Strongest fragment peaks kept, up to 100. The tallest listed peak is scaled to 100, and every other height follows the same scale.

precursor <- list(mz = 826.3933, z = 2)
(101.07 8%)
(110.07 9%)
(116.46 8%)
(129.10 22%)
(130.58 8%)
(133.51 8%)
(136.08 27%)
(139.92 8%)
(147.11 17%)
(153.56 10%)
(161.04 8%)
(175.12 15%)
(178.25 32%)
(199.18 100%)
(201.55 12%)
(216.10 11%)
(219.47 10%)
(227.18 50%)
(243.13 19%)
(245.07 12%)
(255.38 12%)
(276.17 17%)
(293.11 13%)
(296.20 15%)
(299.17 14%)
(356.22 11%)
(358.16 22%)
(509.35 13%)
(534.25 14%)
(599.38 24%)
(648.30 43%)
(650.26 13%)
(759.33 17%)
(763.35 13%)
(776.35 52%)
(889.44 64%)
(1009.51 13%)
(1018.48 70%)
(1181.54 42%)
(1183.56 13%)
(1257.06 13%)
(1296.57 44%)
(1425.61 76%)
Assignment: ILEDYELQNEETR
Estimated confidence: confident, 99%
Formula: C70H110N18O28
Error: -1.0 ppm
Cleavages seen: 10 of 12
Observed mass: 1650.772 Da
Fragment annotation:
- 175.12: y1
- 276.17: y2
- 534.25: y4
- 648.30: y5
- 776.35: y6
- 889.44: y7
- 1018.48: y8
- 1181.54: y9
- 1296.57: y10
- 1425.61: y11
- 227.18: b2
- 356.22: b3
- 763.35: b6
- 759.33: y6-NH3
- 199.18: a2
- 243.13: LE internal
- 293.11: YE internal
- 358.16: LED internal
- 101.07: immonium Q
- 136.08: immonium Y

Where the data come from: Protease for the digest: trypsin. Fragmentation technique: HCD.